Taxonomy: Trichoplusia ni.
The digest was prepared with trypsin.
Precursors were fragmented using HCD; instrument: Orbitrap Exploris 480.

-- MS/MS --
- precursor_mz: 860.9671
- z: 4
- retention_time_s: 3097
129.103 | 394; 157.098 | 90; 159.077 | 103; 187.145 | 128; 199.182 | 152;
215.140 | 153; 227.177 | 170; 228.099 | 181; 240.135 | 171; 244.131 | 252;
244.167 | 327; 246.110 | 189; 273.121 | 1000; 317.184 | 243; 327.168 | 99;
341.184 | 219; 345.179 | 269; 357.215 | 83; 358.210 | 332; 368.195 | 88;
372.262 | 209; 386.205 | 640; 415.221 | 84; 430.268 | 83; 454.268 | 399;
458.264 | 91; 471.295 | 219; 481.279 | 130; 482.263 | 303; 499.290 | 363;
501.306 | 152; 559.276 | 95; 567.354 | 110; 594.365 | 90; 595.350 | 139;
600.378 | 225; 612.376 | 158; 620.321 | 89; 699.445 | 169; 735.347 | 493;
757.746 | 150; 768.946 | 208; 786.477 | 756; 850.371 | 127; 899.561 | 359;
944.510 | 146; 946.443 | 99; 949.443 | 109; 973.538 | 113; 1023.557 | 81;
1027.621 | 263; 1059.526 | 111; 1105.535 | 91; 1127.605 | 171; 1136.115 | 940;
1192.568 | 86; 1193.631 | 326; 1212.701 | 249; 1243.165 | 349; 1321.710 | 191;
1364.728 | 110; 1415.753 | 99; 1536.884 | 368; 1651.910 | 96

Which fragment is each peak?
244.167 → y2
372.262 → y3
501.306 → y4
600.378 → y5
699.445 → y6
786.477 → y7
899.561 → y8
1027.621 → y9
1212.701 → y11
1536.884 → y14
768.946 → y14++
1651.910 → y15
1023.557 → y19++
1136.115 → y21++
757.746 → y21+++
1193.631 → y22++
1243.165 → y23++
1364.728 → y26++
159.077 → b2
273.121 → b3
386.205 → b4
499.290 → b5
612.376 → b6
129.103 → y1-H2O
1127.605 → y21-NH3++
368.195 → b4-H2O
481.279 → b5-H2O
482.263 → b5-NH3
594.365 → b6-H2O
595.350 → b6-NH3
358.210 → a4
471.295 → a5
157.098 → int GV
187.145 → int LT-CO
199.182 → int LL-CO
215.140 → int LT
227.177 → int LL
228.099 → int TSG-H2O
244.131 → int SGV
246.110 → int TSG
327.168 → int PQT
345.179 → int TSGV
357.215 → int VEK
415.221 → int SVVE
454.268 → int VEKP
620.321 → int PQTGHV

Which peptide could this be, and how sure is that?
TGNLLLTSGVVDPQTGHVDPNLGQQISVVEKPK
Confidence: secure

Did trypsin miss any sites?
Count: 0.

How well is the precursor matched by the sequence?
With a calculated m/z of 860.9651, the error comes to +2.4 ppm.

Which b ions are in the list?
b2, b3, b4, b5 and b6.

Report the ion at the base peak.
For m/z 273.121, the assignment is b3: the first 3 residues (TGN), charge 1+.